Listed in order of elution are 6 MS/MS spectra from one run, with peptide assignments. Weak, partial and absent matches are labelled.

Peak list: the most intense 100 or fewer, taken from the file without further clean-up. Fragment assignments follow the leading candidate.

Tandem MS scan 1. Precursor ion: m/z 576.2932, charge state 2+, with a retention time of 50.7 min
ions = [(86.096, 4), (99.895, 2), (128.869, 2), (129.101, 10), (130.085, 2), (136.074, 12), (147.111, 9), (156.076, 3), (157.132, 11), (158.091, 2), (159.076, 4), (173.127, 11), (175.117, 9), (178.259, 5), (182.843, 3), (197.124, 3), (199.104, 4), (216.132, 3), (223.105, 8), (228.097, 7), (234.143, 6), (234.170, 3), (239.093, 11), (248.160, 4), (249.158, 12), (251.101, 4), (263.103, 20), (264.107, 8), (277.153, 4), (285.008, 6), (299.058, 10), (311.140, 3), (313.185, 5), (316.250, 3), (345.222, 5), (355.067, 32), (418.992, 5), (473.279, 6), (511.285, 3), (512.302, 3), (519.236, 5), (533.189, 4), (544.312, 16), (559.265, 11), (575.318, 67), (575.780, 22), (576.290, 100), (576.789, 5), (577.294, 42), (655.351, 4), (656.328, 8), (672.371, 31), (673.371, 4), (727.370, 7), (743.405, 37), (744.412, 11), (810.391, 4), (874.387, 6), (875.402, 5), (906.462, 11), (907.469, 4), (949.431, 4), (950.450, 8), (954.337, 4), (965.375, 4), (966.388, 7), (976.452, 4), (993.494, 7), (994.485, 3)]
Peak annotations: [(175.117, "y1"), (345.222, "y3"), (473.279, "y4"), (544.312, "y5"), (672.371, "y6"), (743.405, "y7"), (906.462, "y8"), (993.494, "y9"), (159.076, "b2"), (158.091, "y1-NH3"), (655.351, "y6-NH3"), (228.097, "b3-H2O"), (576.290, "p++"), (136.074, "Y immonium"), (576.789, "p++ M+1"), (673.371, "y6 M+1"), (744.412, "y7 M+1"), (907.469, "y8 M+1")]
Possible peptides:
- ASSYAQAQAVR (99%)

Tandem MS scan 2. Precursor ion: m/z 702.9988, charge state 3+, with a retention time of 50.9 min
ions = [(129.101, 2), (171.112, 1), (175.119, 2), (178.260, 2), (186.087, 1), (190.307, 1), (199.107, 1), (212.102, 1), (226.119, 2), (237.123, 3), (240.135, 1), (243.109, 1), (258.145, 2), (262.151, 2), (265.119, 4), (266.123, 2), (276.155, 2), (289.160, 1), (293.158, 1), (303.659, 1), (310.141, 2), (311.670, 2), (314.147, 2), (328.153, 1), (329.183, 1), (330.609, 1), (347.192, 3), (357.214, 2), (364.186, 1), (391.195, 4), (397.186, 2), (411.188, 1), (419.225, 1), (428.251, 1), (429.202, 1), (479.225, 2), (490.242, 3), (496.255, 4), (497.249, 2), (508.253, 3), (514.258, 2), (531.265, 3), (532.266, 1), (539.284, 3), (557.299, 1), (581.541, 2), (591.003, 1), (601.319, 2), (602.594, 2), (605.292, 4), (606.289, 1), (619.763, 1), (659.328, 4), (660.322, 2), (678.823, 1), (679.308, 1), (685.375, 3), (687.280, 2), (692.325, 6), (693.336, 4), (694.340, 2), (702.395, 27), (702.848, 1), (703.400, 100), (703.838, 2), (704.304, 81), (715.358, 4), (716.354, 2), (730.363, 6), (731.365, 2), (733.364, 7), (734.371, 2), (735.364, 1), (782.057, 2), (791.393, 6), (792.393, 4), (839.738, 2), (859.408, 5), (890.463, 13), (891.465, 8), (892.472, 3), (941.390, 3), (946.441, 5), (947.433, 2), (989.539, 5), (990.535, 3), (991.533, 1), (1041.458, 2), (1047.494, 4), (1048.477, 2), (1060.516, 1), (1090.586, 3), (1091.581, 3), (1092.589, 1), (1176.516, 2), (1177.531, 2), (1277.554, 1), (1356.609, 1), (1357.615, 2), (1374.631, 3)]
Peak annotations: [(175.119, "y1"), (289.160, "y2"), (531.265, "y4"), (659.328, "y5"), (730.363, "y6"), (859.408, "y7"), (946.441, "y8"), (1047.494, "y9"), (1176.516, "y10"), (1277.554, "y11"), (1374.631, "y12"), (293.158, "b2"), (508.253, "b4"), (733.364, "b6"), (1060.516, "b9"), (1356.609, "y12-H2O"), (1357.615, "y12-NH3"), (678.823, "y12-H2O++"), (679.308, "y12-NH3++"), (490.242, "b4-H2O"), (715.358, "b6-H2O"), (310.141, "PTE-H2O internal"), (314.147, "AQN internal"), (328.153, "PTE internal"), (429.202, "PTET internal"), (532.266, "y4 M+1"), (731.365, "y6 M+1"), (734.371, "b6 M+1")]
Possible peptides:
- [Acetyl]-LHTNPQPTETSEAQNQNR (85%)

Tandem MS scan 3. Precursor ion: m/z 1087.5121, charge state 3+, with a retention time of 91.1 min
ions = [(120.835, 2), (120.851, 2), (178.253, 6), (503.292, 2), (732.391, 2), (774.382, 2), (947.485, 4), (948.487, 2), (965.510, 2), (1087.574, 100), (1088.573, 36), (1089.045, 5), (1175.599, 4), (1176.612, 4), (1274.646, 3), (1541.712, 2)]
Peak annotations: [(503.292, "y4"), (732.391, "y6"), (947.485, "y8"), (1175.599, "y10"), (1274.646, "y11"), (948.487, "y8 M+1"), (1176.612, "y10 M+1")]
Possible peptides:
- WSFNVQHISGNSN[Deamidated]GQDDVVDLNTTQSQIR (40%)
- WSFNVQHISGN[Deamidated]SNGQDDVVDLNTTQSQIR (5%)
- WSFN[Deamidated]VQHISGNSNGQDDVVDLNTTQSQIR (5%)

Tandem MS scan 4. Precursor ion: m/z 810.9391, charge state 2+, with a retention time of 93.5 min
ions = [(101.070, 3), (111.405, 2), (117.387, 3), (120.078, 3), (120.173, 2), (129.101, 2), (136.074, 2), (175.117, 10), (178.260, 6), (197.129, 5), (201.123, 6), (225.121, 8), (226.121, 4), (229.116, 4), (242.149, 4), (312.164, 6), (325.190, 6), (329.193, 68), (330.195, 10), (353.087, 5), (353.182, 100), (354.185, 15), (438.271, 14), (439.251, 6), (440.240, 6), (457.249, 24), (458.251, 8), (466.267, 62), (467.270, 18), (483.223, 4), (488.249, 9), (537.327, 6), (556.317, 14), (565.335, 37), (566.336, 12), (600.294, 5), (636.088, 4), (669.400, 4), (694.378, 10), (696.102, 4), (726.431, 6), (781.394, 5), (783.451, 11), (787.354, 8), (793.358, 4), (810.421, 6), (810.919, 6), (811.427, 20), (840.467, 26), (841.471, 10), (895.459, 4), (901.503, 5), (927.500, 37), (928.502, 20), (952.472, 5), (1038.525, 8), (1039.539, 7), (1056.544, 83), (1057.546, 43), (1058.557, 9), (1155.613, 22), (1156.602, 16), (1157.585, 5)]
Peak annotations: [(175.117, "y1"), (329.193, "y3"), (457.249, "y4"), (556.317, "y5"), (669.400, "y6"), (726.431, "y7"), (783.451, "y8"), (840.467, "y9"), (229.116, "b2"), (781.394, "b7"), (895.459, "b9"), (952.472, "b10"), (312.164, "y3-NH3"), (201.123, "a2"), (438.271, "LVQP internal"), (101.070, "Q immonium"), (330.195, "y3 M+1"), (458.251, "y4 M+1"), (841.471, "y9 M+1")]
Possible peptides:
- EVQLVE[Dehydrated]TGGGLVQPGR (40%)
- EVQLVET[Dehydrated]GGGLVQPGR (35%)
- E[Dehydrated]VQLVETGGGLVQPGR (5%)
The fragments leave the site open.

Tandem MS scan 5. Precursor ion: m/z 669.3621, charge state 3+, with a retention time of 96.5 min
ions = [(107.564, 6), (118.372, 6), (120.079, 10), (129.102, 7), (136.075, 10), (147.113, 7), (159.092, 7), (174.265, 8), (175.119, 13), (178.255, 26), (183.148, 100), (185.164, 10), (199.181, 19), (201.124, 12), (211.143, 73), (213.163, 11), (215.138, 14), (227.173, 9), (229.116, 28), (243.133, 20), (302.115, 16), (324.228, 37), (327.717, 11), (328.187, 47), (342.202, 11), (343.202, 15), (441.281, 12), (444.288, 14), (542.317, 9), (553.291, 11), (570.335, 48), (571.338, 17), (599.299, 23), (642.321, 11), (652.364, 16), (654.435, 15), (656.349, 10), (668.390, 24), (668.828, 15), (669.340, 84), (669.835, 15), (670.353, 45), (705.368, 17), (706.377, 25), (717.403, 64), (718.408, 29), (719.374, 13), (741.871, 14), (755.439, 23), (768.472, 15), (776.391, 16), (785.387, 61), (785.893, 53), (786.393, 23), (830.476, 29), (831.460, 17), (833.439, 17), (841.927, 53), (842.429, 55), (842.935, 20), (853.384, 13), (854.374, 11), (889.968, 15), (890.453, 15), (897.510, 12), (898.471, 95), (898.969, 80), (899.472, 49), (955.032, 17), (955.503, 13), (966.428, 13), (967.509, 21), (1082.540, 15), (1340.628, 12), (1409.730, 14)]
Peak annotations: [(175.119, "y1"), (570.335, "y5"), (717.403, "y6"), (741.871, "y13++"), (785.387, "y14++"), (841.927, "y15++"), (898.471, "y16++"), (211.143, "b2"), (324.228, "b3"), (183.148, "a2"), (201.124, "IS internal"), (120.079, "F immonium"), (571.338, "y5 M+1"), (718.408, "y6 M+1"), (785.893, "y14++ M+1"), (786.393, "y14++ M+2"), (842.429, "y15++ M+1"), (842.935, "y15++ M+2"), (898.969, "y16++ M+1"), (899.472, "y16++ M+2")]
Possible peptides:
- PILISAAEEDHIFPANLR (90%)

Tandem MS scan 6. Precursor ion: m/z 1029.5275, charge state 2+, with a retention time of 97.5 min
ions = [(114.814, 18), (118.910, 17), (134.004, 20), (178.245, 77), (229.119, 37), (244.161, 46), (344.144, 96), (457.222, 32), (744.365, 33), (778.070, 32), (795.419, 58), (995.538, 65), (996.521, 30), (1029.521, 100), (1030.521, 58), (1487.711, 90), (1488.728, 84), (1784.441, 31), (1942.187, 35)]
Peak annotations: [(244.161, "y2"), (1487.711, "y14"), (744.365, "y14++"), (229.119, "b2"), (344.144, "b3"), (457.222, "b4")]
Possible peptides:
- DLDLLPTQTLC[+71.0371]C[+71.0371]AGGAVPK at M+1 (80%)

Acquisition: Yeast (Saccharomyces cerevisiae) strains expressing HA-tagged Tom40 or a Tom40-18 variant were compared with a pdr5-deletion strain carrying the empty p426-ADH vector, four replicates each. The design likely probes proteins associated with the mitochondrial outer membrane translocase Tom40. Recorded for this sample: organism: Saccharomyces cerevisiae. Digestion enzyme: trypsin. Ions fragmented via HCD.